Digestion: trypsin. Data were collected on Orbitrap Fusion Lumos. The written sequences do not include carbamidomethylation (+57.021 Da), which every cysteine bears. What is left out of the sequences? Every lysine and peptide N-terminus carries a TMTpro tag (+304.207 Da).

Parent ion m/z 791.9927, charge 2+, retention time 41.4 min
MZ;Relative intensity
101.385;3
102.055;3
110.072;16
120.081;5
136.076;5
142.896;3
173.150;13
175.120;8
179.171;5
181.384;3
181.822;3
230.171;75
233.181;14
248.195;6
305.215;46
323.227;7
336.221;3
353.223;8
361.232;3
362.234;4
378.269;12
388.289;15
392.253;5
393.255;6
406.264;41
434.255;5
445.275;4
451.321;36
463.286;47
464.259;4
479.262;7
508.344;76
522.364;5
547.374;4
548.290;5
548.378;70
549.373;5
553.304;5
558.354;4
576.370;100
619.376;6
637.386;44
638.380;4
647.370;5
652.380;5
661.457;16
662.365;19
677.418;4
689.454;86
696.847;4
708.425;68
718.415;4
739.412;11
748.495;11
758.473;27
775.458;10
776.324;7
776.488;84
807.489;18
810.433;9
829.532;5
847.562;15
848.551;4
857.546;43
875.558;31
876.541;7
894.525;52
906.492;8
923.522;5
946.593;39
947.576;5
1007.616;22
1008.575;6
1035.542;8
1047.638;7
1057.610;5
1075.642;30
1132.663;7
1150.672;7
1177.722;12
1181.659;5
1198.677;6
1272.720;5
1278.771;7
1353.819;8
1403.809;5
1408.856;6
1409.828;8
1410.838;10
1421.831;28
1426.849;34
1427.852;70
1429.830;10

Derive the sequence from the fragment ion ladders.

Precursor m/z 791.9927, charge 2+, neutral mass 1581.971 Da.

y series, C-terminal end first, starting from the mass of water plus a proton (19.018):
y1 451.321: +432.303 = K(+304.21)
y2 508.344: +57.023 = G
y3 637.386: +129.042 = E
y4 708.425: +71.039 = A
y5 807.489: +99.064 = V
y6 894.525: +87.036 = S
y7 1007.616: +113.091 = L/I
y9 1177.722: +170.106 = possibly A + V, or G + L/I
From the final y ion to the full peptide (MH+): 405.26 = T with the terminal +304.21

The b ions, taken from the N-terminus, build up from a proton (1.007):
b1 406.264: +405.257 = T with the terminal +304.21
b2 463.286: +57.022 = G
b3 576.370: +113.084 = L/I
b4 689.454: +113.084 = L/I
b5 776.488: +87.034 = S
b6 875.558: +99.070 = V
b7 946.593: +71.035 = A
b8 1075.642: +129.049 = E
b9 1132.663: +57.021 = G
From: last b ion; to: whole peptide (MH+ - H2O); difference: 432.30 = K(+304.21)

It matches TGLLSVAEGK, which is 1581.959 Da by calculation. The masses do not tell L from I, so that choice is not read from the ladders.

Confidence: secure, 99%
Assignments:
  102.055 E immonium
  305.215 tag ion
  378.269 a(1)
  406.264 b(1)
  445.275 b(2)-18
  451.321 y(1)
  463.286 b(2)
  508.344 y(2)
  548.378 a(3)
  558.354 b(3)-18
  576.370 b(3)
  619.376 y(3)-18
  637.386 y(3)
  661.457 a(4)
  689.454 b(4)
  708.425 y(4)
  748.495 a(5)
  758.473 b(5)-18
  776.488 b(5)
  807.489 y(5)
  847.562 a(6)
  857.546 b(6)-18
  875.558 b(6)
  894.525 y(6)
  946.593 b(7)
  1007.616 y(7)
  1047.638 a(8)
  1075.642 b(8)
  1132.663 b(9)
  1177.722 y(9)
Another precursor seems to contribute: ELDIMEPK [z=2] - y(3) 677.418, b(4) 775.458, b(5) 906.492, b(6) 1035.542